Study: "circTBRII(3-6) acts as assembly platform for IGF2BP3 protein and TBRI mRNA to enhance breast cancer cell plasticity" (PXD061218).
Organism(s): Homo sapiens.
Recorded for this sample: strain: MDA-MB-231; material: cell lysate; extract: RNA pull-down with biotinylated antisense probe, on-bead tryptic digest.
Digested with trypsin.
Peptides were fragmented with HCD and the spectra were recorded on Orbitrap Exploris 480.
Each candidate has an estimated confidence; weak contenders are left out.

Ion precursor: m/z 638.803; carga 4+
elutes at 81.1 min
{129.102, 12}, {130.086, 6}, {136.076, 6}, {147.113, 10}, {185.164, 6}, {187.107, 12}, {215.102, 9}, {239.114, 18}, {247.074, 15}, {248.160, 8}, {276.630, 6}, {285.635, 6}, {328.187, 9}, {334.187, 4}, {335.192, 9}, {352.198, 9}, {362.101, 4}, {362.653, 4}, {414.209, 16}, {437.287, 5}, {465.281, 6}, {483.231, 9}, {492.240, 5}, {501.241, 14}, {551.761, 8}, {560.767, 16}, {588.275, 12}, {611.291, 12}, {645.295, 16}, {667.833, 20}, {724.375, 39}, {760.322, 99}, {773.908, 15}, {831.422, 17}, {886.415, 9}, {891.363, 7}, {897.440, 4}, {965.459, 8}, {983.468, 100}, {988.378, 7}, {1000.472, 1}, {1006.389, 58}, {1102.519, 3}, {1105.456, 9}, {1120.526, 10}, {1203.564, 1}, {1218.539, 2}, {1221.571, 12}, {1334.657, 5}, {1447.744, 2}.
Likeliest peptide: RGAESSGDMDVLLTHPSFTSESTK (99%)
Elemental formula: C106H170N30O41S
Theoretical neutral mass: 2551.1860 Da
Share of listed intensity explained: 95%
Bond coverage: 16 of 23
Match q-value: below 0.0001
From protein: DNA polymerase beta (POLB, P06746)
Position in protein: 183-206
Species: Homo sapiens
Precursor neutral mass: 2551.183 Da
Peak annotations: 147.113 = y1 +K, 248.160 = y2 +T, 335.192 = y3 +S, 886.415 = y8, 983.468 = y9 +P, 492.240 = y9++, 1120.526 = y10 +H, 560.767 = y10++, 1221.571 = y11 +T, 611.291 = y11++, 1334.657 = y12 +L, 667.833 = y12++, 1447.744 = y13 +L, 724.375 = y13++, 773.908 = y14++ +V, 831.422 = y15++ +D, 414.209 = b4, 501.241 = b5 +S, 588.275 = b6 +S, 645.295 = b7 +G, 760.322 = b8 +D, 891.363 = b9 +M, 1006.389 = b10 +D, 1105.456 = b11 +V, 1218.539 = b12 +L, 129.102 = y1-H2O, 130.086 = y1-NH3, 965.459 = y9-H2O, 1102.519 = y10-H2O, 551.761 = y10-H2O++, 483.231 = b5-H2O, 285.635 = b6-H2O++, 988.378 = b10-H2O, 187.107 = DV-CO internal, 215.102 = DV internal, 239.114 = TH internal, 247.074 = DM internal, 328.187 = DVL internal, 334.187 = LTH-H2O internal, 352.198 = LTH internal, 362.101 = DMD internal, 465.281 = LLTH internal